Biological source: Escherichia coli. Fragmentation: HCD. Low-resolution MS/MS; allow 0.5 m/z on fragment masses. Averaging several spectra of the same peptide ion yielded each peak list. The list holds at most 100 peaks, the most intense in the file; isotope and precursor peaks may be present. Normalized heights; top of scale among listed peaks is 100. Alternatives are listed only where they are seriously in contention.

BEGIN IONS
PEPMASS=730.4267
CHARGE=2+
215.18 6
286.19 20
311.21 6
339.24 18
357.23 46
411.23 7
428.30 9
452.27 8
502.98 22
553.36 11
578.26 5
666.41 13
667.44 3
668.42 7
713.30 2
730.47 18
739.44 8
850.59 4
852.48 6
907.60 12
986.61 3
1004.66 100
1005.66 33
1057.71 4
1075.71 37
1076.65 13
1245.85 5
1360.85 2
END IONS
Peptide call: VN[Deamidated]GIAPGAILTDAL[Label:13C(6)]K
Probability correct: 99%
Modified residues: deamidation on N2 and a heavy SILAC label on L14; Calculated monoisotopic mass: 1458.8389 Da; Explained intensity: 77%; Backbone bonds with an ion: 7 of 14; Protein: 7alpha-hydroxysteroid dehydrogenase (hdhA, P0AET8); Protein positions: 184-198; Order not shown by the fragments: G3-I4, P6-G7, A8-I9, L10-T11, D12-K15
Matched peaks:
mz,ion
215.18,b2
357.23,a4
428.30,a5
452.27,y4
502.98,y10++
553.36,b6 or y5
666.41,y6
667.44,y6 isotope
850.59,y8
907.60,y9 or b10
986.61,y10-H2O
1004.66,y10
1005.66,y10 isotope
1057.71,y11-H2O
1075.71,y11
1076.65,y11 isotope
1245.85,y13
1360.85,y14